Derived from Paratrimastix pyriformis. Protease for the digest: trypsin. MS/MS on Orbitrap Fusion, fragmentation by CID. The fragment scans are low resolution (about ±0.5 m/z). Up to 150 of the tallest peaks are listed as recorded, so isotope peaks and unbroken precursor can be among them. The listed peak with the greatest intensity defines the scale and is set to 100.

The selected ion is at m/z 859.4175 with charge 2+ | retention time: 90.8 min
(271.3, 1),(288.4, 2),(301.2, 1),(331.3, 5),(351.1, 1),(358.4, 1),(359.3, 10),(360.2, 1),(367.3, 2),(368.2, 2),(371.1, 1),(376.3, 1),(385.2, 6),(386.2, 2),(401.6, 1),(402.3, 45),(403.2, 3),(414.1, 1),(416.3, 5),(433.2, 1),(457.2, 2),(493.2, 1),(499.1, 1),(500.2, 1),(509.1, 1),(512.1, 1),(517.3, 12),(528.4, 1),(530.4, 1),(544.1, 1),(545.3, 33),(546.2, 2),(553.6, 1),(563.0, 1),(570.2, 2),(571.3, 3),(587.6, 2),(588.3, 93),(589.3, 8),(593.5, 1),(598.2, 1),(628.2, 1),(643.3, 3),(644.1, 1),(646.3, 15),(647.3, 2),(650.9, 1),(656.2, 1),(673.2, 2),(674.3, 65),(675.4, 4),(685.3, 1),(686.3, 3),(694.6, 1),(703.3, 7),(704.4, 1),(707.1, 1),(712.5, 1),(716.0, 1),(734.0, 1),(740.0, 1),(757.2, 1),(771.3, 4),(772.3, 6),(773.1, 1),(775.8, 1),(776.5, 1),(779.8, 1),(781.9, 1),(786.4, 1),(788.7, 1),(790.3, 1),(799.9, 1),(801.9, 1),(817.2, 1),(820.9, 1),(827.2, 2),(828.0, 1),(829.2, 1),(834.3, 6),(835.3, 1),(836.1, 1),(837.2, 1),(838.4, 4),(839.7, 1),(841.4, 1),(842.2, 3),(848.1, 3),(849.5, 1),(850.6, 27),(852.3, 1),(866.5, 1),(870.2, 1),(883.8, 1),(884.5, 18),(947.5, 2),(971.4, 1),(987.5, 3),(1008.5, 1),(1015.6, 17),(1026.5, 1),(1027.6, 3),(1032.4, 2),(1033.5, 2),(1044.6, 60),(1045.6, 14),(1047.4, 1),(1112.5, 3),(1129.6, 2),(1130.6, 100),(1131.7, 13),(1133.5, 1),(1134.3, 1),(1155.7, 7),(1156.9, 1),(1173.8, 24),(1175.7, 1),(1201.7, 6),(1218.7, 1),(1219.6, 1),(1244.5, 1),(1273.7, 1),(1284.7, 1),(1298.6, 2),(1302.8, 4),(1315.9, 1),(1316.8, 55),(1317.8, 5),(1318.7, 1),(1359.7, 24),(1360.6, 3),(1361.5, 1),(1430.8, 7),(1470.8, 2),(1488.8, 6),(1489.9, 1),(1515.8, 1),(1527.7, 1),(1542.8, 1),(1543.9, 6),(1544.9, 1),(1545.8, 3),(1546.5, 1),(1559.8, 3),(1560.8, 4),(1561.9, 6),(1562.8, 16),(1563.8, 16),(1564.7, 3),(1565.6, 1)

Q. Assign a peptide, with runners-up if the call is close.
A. [TMT6plex]-EGEEPLMDADNLR - confident

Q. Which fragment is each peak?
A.
mz,ion
1130.6,b8
588.3,y5
674.3,b4
1044.6,y9
1316.8,b10
402.3,y3
545.3,b3
850.6,p-H2O 2+
1173.8,y10
1359.7,y12
884.5,b6
1015.6,b7
646.3,a4
1045.6,y9 M+1
1131.7,b8 M+1
517.3,y4 or a3
359.3,b1
589.3,y5 M+1
703.3,y6
1155.7,y10-H2O
1430.8,b11
1201.7,b9
1543.9,b12
385.2,y3-NH3
416.3,b2
1317.8,b10 M+1
331.3,a1
675.4,b4 M+1
771.3,b5
1302.8,y11
571.3,y5-NH3
403.2,y3 M+1
1112.5,b8-H2O
1027.6,y9-NH3
987.5,a7
686.3,y6-NH3
1360.6,y12 M+1
947.5,y8
546.2,b3 M+1
288.4,y2
1298.6,b10-H2O
1544.9,b12 M+1
1156.9,y10-H2O M+1
704.4,y6 M+1
360.2,b1 M+1

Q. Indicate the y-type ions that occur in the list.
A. y2, y3, y5, y6, y8, y9, y10, y11 and y12.

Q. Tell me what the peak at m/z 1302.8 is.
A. m/z: 1302.8 | Ion: y11 | Description: the last 11 residues (EEPLMDADNLR), charge 1+